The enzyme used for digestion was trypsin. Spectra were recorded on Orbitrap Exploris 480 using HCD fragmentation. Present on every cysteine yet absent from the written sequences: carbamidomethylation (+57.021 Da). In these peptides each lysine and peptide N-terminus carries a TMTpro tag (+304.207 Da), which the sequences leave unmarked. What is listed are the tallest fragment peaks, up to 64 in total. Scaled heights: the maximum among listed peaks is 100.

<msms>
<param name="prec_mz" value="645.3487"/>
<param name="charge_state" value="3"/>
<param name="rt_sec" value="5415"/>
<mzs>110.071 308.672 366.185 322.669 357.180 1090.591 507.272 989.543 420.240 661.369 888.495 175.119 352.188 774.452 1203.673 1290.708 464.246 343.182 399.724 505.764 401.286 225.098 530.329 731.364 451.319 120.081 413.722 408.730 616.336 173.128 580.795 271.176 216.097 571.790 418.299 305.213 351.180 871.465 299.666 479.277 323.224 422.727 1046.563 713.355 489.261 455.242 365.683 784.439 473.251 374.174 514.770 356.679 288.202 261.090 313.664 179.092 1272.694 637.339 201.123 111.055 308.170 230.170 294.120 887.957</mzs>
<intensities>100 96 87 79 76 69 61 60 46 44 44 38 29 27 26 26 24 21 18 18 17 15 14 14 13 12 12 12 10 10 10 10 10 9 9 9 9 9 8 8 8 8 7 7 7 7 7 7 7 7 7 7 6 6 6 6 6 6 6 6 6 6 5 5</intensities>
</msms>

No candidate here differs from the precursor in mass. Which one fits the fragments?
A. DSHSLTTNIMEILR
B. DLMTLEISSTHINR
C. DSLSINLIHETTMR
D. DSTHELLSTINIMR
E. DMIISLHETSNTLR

A
Matched b and y fragment ions: 20 for A, 3 for B, 3 for C, 3 for D and 3 for E.

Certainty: 99%
Matched peaks: y1 at 175.119, y2 at 288.202, y3 at 401.286, y4 at 530.329, y5 at 661.369, y6 at 774.452, y7 at 888.495, y8 at 989.543, y9 at 1090.591, y10 at 1203.673, y11 at 1290.708, b1 at 420.240, b2 at 507.272, b3^2+ at 322.669, b4 at 731.364, b4^2+ at 366.185, b5^2+ at 422.727, b6^2+ at 473.251, b8^2+ at 580.795, b9^2+ at 637.339, y2-NH3 at 271.176, y7-NH3 at 871.465, y11-H2O at 1272.694, b2-H2O at 489.261, b3-H2O^2+ at 313.664, b4-H2O at 713.355, b4-H2O^2+ at 357.180, b5-H2O^2+ at 413.722, b6-H2O^2+ at 464.246, b7-H2O^2+ at 514.770, b8-H2O^2+ at 571.790, a2 at 479.277, a3 at 616.336, internal SL-CO at 173.128, internal SL at 201.123, internal TN at 216.097, internal SH at 225.098, internal ME at 261.090, internal IME at 374.174, immonium H at 110.071, cleaved tag at 305.213